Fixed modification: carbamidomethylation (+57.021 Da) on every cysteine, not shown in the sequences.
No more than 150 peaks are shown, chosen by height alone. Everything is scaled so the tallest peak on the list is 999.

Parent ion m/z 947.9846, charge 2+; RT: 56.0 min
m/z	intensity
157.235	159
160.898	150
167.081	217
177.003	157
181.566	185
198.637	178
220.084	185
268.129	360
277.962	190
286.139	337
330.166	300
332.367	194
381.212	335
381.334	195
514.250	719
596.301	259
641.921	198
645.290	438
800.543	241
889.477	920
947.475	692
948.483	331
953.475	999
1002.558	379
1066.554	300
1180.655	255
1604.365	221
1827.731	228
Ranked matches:
1. [+42.0106]-AATIDMAIIPM[+15.9949]LAGSSFK (prob. 35%)
Measured neutral mass: 1893.955 Da
Fragment ions: [(381.212, "y3"), (596.301, "y6"), (953.475, "y9"), (1066.554, "y10"), (286.139, "b3"), (514.250, "b5"), (645.290, "b6"), (889.477, "y9-CH4SO"), (1002.558, "y10-CH4SO"), (167.081, "b2-H2O"), (268.129, "b3-H2O"), (330.166, "TID internal")]

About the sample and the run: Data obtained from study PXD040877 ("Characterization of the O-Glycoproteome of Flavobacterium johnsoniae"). The specimen is from Flavobacterium johnsoniae UW101. Cleavage enzyme: trypsin. The spectra were recorded on Orbitrap Fusion Lumos.